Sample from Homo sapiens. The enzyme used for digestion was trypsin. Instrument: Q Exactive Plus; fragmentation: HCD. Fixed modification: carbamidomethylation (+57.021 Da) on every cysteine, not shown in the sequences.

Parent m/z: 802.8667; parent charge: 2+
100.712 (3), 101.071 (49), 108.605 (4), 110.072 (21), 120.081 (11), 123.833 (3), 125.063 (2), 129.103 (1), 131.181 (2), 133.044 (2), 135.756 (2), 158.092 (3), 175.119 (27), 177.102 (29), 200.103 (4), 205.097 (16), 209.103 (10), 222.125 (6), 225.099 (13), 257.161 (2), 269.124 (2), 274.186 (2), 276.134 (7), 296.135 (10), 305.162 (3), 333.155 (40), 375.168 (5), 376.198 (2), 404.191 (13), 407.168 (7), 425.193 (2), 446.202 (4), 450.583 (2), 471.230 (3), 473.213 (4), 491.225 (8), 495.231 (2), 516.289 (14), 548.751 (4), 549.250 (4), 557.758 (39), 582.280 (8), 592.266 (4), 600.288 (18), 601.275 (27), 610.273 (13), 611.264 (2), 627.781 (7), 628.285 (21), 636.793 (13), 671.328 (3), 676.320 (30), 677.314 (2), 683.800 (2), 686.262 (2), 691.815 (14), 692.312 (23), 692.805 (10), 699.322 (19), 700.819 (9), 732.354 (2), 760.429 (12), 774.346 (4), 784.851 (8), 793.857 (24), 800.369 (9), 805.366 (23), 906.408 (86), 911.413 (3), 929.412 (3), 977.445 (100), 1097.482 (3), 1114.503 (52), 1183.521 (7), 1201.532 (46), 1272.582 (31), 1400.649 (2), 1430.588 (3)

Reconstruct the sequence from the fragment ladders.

In neutral form, the 2+ precursor at m/z 802.8667 has a mass of 1603.719 Da.

y series, C-terminal end first, starting from the mass of water plus a proton (19.018):
y1 175.119: +156.101 = R
y2 274.186: +99.067 = V
y 516.289: +242.103 = a gap that may be N + Q (this step gives no order)
y 676.320: +160.031 = C(+57.02)
y 805.366: +129.046 = E
y 906.408: +101.042 = T
y 977.445: +71.037 = A
y 1114.503: +137.058 = H
y 1201.532: +87.029 = S
y 1272.582: +71.050 = A
y 1400.649: +128.067 = Q
What remains between the final y ion and the whole peptide (MH+)? 204.08 = a gap that may be F + G (this step gives no order)

Reading the b ions from the N-terminus, with a proton (1.007) as the start:
b2 205.097: +204.090 = a gap that may be F + G (this step gives no order)
b3 333.155: +128.058 = Q
b4 404.191: +71.036 = A
b5 491.225: +87.034 = S
b6 628.285: +137.060 = H
b7 699.322: +71.037 = A
b8 800.369: +101.047 = T
b9 929.412: +129.043 = E

The steps fix [gap 204.090]QASHATEC[gap 242.103]VR, where a mass stands for residues that they leave open.

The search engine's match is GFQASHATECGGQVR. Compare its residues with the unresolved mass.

- GF: calculated 204.090, observed 204.090
- GGQ: calculated 242.102, observed 242.103
Its calculated mass is 1603.716 Da, and the precursor gives 1603.719.

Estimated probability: 0.99
Labelled peaks: y1 (175.119); y2 (274.186); y5 (516.289); y6 (676.320); y7 (805.366); y8 (906.408); y9 (977.445); y10 (1114.503); y10²⁺ (557.758); y11 (1201.532); y11²⁺ (601.275); y12 (1272.582); y12²⁺ (636.793); y13 (1400.649); y13²⁺ (700.819); y14²⁺ (774.346); b2 (205.097); b3 (333.155); b4 (404.191); b5 (491.225); b6 (628.285); b7 (699.322); b8 (800.369); b9 (929.412); y1-NH3 (158.092); y2-NH3 (257.161); y10-NH3 (1097.482); y10-H2O²⁺ (548.751); y10-NH3²⁺ (549.250); y11-H2O (1183.521); y11-H2O²⁺ (592.266); y12-H2O²⁺ (627.781); y13-H2O²⁺ (691.815); y13-NH3²⁺ (692.312); b5-H2O (473.213); b6-H2O (610.273); b6-NH3 (611.264); b9-H2O (911.413); a2 (177.102); a3 (305.162); a4 (376.198); a6 (600.288); a7 (671.328); precursor-H2O²⁺ (793.857); internal QA (200.103); internal HA (209.103); internal SH (225.099); internal FQ (276.134); internal ASH (296.135); immonium Q (101.071); immonium H (110.072); immonium F (120.081); immonium C(cam) (133.044)